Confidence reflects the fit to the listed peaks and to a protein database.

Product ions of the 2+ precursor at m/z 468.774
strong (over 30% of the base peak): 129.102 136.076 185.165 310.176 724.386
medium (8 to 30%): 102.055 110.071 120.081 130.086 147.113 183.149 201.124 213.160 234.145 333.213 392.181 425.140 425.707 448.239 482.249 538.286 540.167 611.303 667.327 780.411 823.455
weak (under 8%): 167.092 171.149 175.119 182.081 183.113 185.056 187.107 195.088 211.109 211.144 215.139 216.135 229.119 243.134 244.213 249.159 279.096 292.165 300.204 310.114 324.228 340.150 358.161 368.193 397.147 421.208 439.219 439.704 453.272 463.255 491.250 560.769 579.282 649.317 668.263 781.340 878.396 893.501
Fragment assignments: 147.113 y1; 234.145 y2; 333.213 y3; 448.239 y4; 611.303 y5; 724.386 y6; 823.455 y7; 213.160 b2; 129.102 y1-H2O; 130.086 y1-NH3; 216.135 y2-H2O; 185.165 a2; 187.107 internal-VS; 279.096 internal-YD; 392.181 internal-LYD; 491.250 internal-VLYD; 136.076 Y immonium
Peptide call: IVLYDVSK
P(correct): 0.99
Next best: none found
Mods: none
Elemental formula: C44H73N9O13
Calculated monoisotopic mass: 935.5328 Da
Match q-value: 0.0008
Organism: Entamoeba histolytica
Neutral mass: 935.533 Da
Likely co-fragmented peptide: VIDDGHDKPLIEVEYK, 4+, precursor 468.25. Ions: 310.176 y2; 439.219 y3; 538.286 y4; 667.327 y5; 780.411 y6; 893.501 y7

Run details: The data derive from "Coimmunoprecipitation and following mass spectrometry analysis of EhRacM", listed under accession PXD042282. Derived from Entamoeba histolytica HM-1:IMSS. Sample details: strain: HM-1:IMSS; material: trophozoites; genotype: empty vector (pEhEx-HA mock); treatment: DSP crosslinking; medium: BIS medium; extract: anti-HA co-immunoprecipitation eluate. The protein sample was treated with trypsin for digestion. The data come from Orbitrap Fusion Lumos.